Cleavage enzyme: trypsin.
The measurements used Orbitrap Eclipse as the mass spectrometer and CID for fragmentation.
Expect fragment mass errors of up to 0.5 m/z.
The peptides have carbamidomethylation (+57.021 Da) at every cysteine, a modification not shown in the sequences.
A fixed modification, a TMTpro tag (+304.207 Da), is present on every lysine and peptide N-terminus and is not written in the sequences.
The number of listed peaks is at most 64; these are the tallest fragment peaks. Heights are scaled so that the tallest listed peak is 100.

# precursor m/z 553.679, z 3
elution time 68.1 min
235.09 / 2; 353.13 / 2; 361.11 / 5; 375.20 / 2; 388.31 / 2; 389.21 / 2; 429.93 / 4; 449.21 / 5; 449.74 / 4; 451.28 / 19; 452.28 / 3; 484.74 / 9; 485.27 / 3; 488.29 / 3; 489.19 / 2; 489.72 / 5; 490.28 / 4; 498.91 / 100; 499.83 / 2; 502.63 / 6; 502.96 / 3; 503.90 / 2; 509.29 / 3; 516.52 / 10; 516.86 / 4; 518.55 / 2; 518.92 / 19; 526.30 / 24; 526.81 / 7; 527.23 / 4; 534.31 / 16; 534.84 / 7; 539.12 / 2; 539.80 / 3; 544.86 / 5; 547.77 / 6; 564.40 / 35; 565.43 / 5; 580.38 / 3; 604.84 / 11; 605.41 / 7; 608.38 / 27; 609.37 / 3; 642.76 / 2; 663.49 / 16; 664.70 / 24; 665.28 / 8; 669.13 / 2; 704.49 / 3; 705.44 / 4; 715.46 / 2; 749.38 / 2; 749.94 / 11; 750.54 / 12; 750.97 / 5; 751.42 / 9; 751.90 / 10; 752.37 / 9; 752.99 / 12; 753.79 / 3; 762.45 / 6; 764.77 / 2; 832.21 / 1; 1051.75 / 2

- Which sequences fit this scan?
  FGVPGPHVLK, 0.99

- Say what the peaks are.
  y5^2	449.21
y1	451.28
b7^2	498.91
b2	509.29
y7^2	526.30
y2	564.40
y2 M+1	565.43
a3	580.38
b9^2 or y9^2	604.84
b3	608.38
b3 M+1	609.37
y3	663.49
b4	705.44
b5	762.45
y7	1051.75